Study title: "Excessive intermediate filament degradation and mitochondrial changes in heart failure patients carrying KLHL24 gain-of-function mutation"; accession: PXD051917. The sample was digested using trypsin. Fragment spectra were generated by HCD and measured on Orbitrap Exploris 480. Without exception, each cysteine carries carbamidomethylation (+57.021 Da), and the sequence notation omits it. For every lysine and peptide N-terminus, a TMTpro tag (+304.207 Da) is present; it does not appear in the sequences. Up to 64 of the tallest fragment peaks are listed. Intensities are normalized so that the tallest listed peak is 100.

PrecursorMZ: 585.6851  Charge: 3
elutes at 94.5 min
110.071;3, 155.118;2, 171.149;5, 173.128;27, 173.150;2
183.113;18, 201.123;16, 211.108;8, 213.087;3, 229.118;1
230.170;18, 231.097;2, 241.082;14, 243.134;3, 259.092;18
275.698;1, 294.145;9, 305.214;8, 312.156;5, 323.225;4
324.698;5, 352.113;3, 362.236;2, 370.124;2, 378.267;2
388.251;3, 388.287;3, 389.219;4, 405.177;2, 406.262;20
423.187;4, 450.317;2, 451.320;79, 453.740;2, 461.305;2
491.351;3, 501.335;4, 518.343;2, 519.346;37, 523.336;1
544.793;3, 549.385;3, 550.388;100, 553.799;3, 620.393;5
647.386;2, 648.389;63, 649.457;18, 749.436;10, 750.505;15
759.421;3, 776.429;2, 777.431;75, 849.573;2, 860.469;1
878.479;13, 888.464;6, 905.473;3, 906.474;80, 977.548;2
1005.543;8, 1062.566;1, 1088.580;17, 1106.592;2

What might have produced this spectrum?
{"TLEEEVTVVK": 0.99}

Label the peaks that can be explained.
[(173.128, "int VT-CO"), (183.113, "int VT-H2O"), (201.123, "int VT"), (211.108, "int EV-H2O"), (229.118, "int EV"), (231.097, "int EE-CO"), (241.082, "int EE-H2O"), (243.134, "int LE"), (259.092, "int EE"), (275.698, "y2^2"), (305.214, "cleaved tag"), (378.267, "a1"), (406.262, "b1"), (451.320, "y1"), (491.351, "a2"), (501.335, "b2-H2O"), (519.346, "b2"), (550.388, "y2"), (620.393, "a3"), (648.389, "b3"), (649.457, "y3"), (749.436, "a4"), (750.505, "y4"), (759.421, "b4-H2O"), (777.431, "b4"), (849.573, "y5"), (878.479, "a5"), (888.464, "b5-H2O"), (906.474, "b5"), (977.548, "a6"), (1005.543, "b6"), (1088.580, "b7-H2O"), (1106.592, "b7")]

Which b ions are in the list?
b1, b2, b3, b4, b5, b6 and b7.

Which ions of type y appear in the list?
y1, y2, y3, y4 and y5.